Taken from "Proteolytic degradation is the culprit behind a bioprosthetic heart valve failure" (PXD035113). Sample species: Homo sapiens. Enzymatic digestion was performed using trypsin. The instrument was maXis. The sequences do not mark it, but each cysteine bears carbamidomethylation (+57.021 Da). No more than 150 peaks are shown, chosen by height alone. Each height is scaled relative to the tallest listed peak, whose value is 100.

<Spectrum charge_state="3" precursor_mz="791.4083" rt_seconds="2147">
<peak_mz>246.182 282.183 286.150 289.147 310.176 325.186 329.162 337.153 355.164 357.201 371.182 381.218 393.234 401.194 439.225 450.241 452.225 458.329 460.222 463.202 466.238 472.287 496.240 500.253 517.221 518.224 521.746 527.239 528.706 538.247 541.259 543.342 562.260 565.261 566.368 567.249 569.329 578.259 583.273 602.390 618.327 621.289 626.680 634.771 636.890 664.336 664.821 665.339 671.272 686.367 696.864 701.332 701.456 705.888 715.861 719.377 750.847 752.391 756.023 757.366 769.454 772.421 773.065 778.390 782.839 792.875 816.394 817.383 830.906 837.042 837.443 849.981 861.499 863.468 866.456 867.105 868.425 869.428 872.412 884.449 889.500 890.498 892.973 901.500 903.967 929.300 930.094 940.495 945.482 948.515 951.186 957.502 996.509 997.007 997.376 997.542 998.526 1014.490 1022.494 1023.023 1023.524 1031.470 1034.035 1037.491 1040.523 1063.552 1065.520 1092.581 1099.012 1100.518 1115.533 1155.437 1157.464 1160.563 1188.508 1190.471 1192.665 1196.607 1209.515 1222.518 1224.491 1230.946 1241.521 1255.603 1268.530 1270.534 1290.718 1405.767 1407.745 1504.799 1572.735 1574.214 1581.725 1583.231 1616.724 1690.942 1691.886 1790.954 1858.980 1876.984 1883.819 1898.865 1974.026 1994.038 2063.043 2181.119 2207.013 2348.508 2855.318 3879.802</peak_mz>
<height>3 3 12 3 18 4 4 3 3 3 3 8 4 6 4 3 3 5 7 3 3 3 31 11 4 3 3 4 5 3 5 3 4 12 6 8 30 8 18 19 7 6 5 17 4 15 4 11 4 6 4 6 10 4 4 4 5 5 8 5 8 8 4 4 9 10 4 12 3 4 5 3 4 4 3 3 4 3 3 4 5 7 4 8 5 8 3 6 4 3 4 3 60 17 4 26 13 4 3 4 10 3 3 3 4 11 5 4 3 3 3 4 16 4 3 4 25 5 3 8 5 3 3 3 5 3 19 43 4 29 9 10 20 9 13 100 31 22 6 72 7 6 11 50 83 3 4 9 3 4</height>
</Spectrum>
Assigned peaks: y19 (2063.04), y17 (1876.98), y18++ (996.51), b5 (496.24), y14 (1504.80), y12 (1290.72), y6 (602.39), b6 (583.27), b3 (310.18), y18++ isotope (997.01), b7-H2O (664.34), b6-H2O (565.26), y10 (1063.55), internal VWVD (500.25), b7-H2O isotope (665.34), y18-H2O (1974.03), y19-NH3++ (1023.52), y7 (701.46), b4 (381.22), y17-H2O (1858.98), y15-NH3++ (837.44), y4 (458.33), b8 (868.43), y8 (861.50), y19-H2O++ (1023.02), b19++ (1014.49), b8 isotope (869.43), y9 (948.52), a3 (282.18), y2 (246.18)
Rank 1: [Glu->pyro-Glu]-EVVADSVWVDVKDSCVGSLVVK, 75%
Measured neutral mass: 2371.203 Da